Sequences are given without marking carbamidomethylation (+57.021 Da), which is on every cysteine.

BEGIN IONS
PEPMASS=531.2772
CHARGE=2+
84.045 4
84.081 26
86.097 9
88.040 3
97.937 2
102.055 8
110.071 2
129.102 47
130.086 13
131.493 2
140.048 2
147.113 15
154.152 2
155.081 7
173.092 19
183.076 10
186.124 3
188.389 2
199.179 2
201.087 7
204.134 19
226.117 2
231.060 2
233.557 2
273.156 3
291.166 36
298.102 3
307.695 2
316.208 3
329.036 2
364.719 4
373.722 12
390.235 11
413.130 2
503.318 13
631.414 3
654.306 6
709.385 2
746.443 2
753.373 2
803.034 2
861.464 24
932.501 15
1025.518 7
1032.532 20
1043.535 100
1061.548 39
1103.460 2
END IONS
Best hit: EADDKLVSGK
P(correct): 99%
Calculated monoisotopic mass: 1060.5401 Da
Share of listed intensity explained: 69%
Cleavages seen: 9 of 9
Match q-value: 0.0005
Source protein: PurE domain-containing protein (NEMVEDRAFT_v1g142804, A7T273)
Position in protein: 412-421
Residues whose order the peaks leave open: none
Labelled peaks:
m/z 147.113: y1+
m/z 204.134: y2+
m/z 291.166: y3+
m/z 390.235: y4+
m/z 503.318: y5+
m/z 631.414: y6+
m/z 316.208: y6++
m/z 746.443: y7+
m/z 373.722: y7++
m/z 861.464: y8+
m/z 932.501: y9+
m/z 201.087: b2+
m/z 129.102: y1-H2O+
m/z 130.086: y1-NH3+
m/z 186.124: y2-H2O+
m/z 273.156: y3-H2O+
m/z 307.695: y6-NH3++
m/z 364.719: y7-H2O++
m/z 183.076: b2-H2O+
m/z 298.102: b3-H2O+
m/z 413.130: b4-H2O+
m/z 654.306: b6-H2O+
m/z 753.373: b7-H2O+
m/z 102.055: a1+
m/z 173.092: a2+
m/z 1061.548: parent+
m/z 231.060: internal DD
m/z 84.045: immonium E-H2O
m/z 84.081: immonium K-NH3
m/z 86.097: immonium L/I
m/z 88.040: immonium D

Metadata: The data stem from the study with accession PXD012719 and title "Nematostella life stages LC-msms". This sample is of Nematostella vectensis origin. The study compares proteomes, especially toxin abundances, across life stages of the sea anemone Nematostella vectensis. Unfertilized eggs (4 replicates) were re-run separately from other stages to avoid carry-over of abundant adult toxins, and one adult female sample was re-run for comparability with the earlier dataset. Digestion was done with trypsin. Measured on Q Exactive. Charge deconvolution was applied to those fragments whose charge was readable.